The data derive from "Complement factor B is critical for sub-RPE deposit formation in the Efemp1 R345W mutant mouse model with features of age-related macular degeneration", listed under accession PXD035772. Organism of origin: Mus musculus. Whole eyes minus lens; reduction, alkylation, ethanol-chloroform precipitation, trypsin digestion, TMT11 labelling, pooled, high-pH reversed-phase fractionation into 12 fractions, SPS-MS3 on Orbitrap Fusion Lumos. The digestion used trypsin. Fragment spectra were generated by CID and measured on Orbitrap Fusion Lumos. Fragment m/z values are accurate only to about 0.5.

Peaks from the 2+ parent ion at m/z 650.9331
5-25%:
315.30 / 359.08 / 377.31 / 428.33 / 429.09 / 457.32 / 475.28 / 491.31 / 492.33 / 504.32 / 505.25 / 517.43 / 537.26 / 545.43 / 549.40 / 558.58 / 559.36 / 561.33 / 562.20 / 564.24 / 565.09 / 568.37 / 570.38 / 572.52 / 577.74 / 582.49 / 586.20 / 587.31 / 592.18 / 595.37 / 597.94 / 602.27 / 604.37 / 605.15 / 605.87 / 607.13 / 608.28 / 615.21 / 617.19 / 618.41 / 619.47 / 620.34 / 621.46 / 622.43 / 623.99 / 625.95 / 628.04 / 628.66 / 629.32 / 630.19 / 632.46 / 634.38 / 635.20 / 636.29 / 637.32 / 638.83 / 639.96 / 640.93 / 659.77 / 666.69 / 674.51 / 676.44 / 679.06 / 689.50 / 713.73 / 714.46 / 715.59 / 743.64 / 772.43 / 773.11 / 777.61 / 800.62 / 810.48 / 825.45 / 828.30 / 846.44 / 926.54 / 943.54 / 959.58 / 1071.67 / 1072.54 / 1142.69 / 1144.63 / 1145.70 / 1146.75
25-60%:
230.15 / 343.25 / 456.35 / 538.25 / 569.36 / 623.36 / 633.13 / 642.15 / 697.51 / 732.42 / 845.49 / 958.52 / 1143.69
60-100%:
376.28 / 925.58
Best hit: (+229.16)-LIIQLDK(+229.16)
Estimated probability: 0.98
Lower-ranked matches: none found
Molecular formula: C55[13C]8H111N11[15N]2O15; Calculated mass: 1299.8532 Da; Error: -1.2 ppm; Backbone bonds with an ion: 6 of 6; Precursor neutral mass: 1299.852 Da; Order taken from the database: none
Annotated peaks:
| m/z | ion |
|---|---|
| 376.28 | y1 |
| 491.31 | y2 |
| 604.37 | y3 |
| 732.42 | y4 |
| 845.49 | y5 |
| 958.52 | y6 |
| 343.25 | b1 |
| 456.35 | b2 |
| 569.36 | b3 |
| 697.51 | b4 |
| 810.48 | b5 |
| 925.58 | b6 |
| 587.31 | y3-NH3 |
| 714.46 | y4-H2O |
| 315.30 | a1 |
| 428.33 | a2 |
| 642.15 | parent-H2O++ |
| 377.31 | y1 isotope |
| 457.32 | b2 isotope |
| 492.33 | y2 isotope |
| 570.38 | b3 isotope |
| 846.44 | y5 isotope |
| 926.54 | b6 isotope |
| 959.58 | y6 isotope |